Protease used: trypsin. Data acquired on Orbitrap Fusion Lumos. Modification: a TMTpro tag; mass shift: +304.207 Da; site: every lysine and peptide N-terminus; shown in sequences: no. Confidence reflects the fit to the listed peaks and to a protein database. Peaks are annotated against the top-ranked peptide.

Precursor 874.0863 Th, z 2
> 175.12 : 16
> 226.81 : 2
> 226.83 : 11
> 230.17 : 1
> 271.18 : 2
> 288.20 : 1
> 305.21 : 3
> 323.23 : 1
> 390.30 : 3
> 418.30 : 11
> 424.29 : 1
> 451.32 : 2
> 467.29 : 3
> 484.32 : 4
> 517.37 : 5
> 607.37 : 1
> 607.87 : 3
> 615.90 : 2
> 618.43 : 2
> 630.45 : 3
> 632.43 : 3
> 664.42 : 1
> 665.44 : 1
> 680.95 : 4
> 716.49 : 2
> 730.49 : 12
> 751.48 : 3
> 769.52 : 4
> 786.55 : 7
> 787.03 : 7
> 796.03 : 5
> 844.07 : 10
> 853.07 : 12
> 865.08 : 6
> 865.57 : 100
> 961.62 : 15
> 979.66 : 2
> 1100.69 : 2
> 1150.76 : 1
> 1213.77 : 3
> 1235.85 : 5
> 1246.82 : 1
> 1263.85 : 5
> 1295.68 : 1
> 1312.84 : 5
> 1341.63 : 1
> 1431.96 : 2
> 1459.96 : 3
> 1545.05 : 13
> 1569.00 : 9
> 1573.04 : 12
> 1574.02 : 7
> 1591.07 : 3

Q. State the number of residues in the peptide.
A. The peptide has 13 residues.

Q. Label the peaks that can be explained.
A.
  175.12 y1
  288.20 y2
  484.32 y4
  751.48 y7
  961.62 y9
  615.90 y11++
  665.44 y12++
  418.30 b1
  517.37 b2
  630.45 b3
  786.55 b4
  1150.76 b8
  1263.85 b9
  632.43 b9++
  680.95 b10++
  1459.96 b11
  730.49 b11++
  1573.04 b12
  787.03 b12++
  271.18 y2-NH3
  467.29 y4-NH3
  1100.69 y10-NH3
  1213.77 y11-NH3
  1312.84 y12-NH3
  769.52 b4-NH3
  979.66 b6-NH3
  1246.82 b9-NH3
  390.30 a1
  1235.85 a9
  1431.96 a11
  1545.05 a12
  865.08 prec-H2O++
  865.57 prec-NH3++
  305.21 whole tag

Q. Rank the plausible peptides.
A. IVIRPLPGLPVIR
Confidence: 0.99
Other possibilities: n/a

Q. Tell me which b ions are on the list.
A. b1, b2, b3, b4, b8, b9, b10, b11 and b12.